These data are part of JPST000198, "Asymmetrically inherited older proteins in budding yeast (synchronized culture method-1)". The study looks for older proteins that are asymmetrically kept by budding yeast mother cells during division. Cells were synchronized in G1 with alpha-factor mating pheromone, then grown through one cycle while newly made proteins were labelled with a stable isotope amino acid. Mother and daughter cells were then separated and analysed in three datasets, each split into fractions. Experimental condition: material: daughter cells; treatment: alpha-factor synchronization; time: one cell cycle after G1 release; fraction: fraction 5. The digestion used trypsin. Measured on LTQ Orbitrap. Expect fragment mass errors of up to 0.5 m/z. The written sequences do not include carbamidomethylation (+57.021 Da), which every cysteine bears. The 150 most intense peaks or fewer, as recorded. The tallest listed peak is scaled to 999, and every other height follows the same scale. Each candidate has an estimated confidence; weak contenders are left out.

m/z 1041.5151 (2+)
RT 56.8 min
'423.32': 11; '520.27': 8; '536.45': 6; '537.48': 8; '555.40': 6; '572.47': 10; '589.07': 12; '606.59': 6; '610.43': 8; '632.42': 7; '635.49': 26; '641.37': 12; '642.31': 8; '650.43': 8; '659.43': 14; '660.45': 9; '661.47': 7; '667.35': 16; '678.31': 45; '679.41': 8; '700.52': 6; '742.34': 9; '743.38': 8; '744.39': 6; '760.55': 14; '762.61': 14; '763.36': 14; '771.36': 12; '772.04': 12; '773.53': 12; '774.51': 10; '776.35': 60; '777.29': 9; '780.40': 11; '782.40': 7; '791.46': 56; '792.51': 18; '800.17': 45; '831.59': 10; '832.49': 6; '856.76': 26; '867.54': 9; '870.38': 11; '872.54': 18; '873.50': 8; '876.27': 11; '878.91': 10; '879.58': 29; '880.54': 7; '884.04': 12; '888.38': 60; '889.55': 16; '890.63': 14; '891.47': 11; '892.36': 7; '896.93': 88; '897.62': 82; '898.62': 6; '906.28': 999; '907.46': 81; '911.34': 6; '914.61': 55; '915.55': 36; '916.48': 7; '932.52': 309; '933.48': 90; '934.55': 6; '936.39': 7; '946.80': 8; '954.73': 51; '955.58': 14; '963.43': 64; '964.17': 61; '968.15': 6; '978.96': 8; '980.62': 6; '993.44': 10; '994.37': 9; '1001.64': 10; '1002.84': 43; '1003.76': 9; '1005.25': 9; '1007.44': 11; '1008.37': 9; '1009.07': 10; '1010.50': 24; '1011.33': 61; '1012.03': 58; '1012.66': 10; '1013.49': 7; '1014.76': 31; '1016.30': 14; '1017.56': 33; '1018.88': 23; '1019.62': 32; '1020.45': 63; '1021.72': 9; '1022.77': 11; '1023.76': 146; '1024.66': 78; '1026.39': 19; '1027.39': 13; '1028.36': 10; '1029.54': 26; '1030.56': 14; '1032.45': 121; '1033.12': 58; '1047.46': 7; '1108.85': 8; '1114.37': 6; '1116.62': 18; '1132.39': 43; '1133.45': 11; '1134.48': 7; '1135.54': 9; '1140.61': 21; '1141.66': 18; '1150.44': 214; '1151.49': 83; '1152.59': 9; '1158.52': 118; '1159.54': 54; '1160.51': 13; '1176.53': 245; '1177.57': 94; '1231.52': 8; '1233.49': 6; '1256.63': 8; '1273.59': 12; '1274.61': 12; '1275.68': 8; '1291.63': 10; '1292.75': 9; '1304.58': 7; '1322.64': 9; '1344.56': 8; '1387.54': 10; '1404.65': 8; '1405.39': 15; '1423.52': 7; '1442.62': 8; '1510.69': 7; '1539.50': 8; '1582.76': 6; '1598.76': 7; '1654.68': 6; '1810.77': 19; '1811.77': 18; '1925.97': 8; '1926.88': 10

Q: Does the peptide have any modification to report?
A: No reportable modification.

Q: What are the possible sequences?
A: VGDVLGHLDEDTATSSGRPR (99%)

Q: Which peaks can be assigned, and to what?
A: 906.28 b9 or y17++; 932.52 y9; 1176.53 y11; 1150.44 b11; 1032.45 precursor-H2O++; 1158.52 y11-H2O; 1177.57 y11 M+1; 933.48 y9 M+1; 896.93 y17-H2O++ or b18-H2O++; 1151.49 b11 M+1; 963.43 y18++; 888.38 b9-H2O; 791.46 b8; 914.61 y9-H2O; 678.31 b7; 800.17 y15++; 1132.39 b11-H2O; 1017.56 b10-H2O; 1029.54 y10-H2O; 792.51 b8 M+1; 889.55 b9-H2O M+1; 1030.56 y10-H2O M+1; 1133.45 b11-H2O M+1; 679.41 b7 M+1

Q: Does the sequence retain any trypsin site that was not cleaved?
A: No missed sites.

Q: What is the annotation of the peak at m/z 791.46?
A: What appears at m/z 791.46 is b8, namely the first 8 residues (VGDVLGHL), charge 1+.

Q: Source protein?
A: E3 ubiquitin-protein ligase RSP5 (RSP5, P39940), residues 91 to 110.